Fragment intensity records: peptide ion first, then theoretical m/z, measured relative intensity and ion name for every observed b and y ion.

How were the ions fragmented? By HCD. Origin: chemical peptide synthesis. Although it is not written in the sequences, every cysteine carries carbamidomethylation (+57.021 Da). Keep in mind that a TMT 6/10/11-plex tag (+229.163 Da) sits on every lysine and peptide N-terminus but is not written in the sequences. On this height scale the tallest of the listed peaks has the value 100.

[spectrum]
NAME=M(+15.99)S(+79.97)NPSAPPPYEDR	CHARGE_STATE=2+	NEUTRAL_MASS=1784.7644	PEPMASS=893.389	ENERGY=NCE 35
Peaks
> 175.1190=83 y1
> 290.1459=38 y2
> 377.2056=14 b1
> 419.1885=5 y3
> 437.2087=3 y7++
> 544.2040=3 b2
> 658.2469=5 b3
> 679.3046=14 y5
> 776.3574=24 y6
> 873.4101=100 y7
> 913.3688=9 b6
> 944.4472=18 y8
> 1031.4792=8 y9
> 1128.5320=55 y10
> 1242.5750=26 y11

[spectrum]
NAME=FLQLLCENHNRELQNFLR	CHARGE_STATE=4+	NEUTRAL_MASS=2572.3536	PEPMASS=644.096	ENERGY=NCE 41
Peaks
> 175.1190=31 y1
> 288.2030=5 y2
> 377.2386=51 b1
> 435.2714=4 y3
> 490.3227=64 b2
> 538.3040=2 y8++
> 549.3143=8 y4
> 577.2778=2 y13+++
> 595.3254=8 y9++
> 618.3813=100 b3
> 663.8549=11 y10++
> 677.3729=7 y5
> 695.3533=1 y16+++
> 720.8763=12 y11++
> 731.4653=31 b4
> 785.3976=9 y12++
> 790.4570=6 y6
> 844.5494=5 b5
> 865.4130=27 y13++
> 892.4592=1 b12++
> 919.4996=5 y7
> 921.9550=9 y14++
> 978.4971=3 y15++

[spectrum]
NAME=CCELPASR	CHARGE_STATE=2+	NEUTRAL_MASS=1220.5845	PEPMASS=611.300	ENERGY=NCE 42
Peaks
> 175.1190=63 y1
> 262.1510=7 y2
> 333.1881=3 y3
> 390.2009=28 b1
> 430.2408=37 y4
> 543.3250=37 y5
> 550.2315=24 b2
> 672.3675=6 y6
> 679.2741=100 b3
> 792.3582=55 b4
> 832.3982=15 y7
> 889.4109=5 b5
> 960.4481=8 b6

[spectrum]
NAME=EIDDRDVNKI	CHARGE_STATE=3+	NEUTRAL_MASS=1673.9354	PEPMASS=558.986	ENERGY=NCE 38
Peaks
> 359.2128=11 b1
> 429.7296=4 b5++
> 472.2969=11 b2
> 487.2430=7 b6++
> 487.3032=24 y6++
> 489.3598=7 y2
> 544.8167=100 y7++
> 587.3238=63 b3
> 593.7987=2 b8++
> 602.3302=2 y8++
> 603.4027=13 y3
> 658.8722=6 y9++
> 702.3508=13 b4
> 702.4711=6 y4
> 817.4981=6 y5

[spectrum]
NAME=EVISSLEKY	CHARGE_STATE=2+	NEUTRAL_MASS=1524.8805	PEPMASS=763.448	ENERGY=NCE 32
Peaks
> 359.2128=95 b1
> 458.2812=96 b2
> 539.3391=60 y2
> 571.3653=73 b3
> 658.3973=38 b4
> 668.3817=34 y3
> 672.9106=100 b8++
> 745.4293=35 b5
> 781.4657=24 y4
> 858.5134=24 b6
> 868.4977=34 y5
> 955.5298=84 y6
> 987.5560=41 b7
> 1068.6139=58 y7
> 1167.6823=50 y8

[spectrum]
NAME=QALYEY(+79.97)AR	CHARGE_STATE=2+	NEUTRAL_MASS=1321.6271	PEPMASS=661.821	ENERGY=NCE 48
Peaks
> 175.1190=100 y1
> 246.1561=17 y2
> 358.2288=91 b1
> 429.2659=90 b2
> 489.1857=22 y3
> 542.3500=63 b3
> 618.2283=7 y4
> 705.4133=22 b4
> 781.2916=10 y5
> 834.4559=13 b5
> 894.3757=5 y6
> 965.4128=7 y7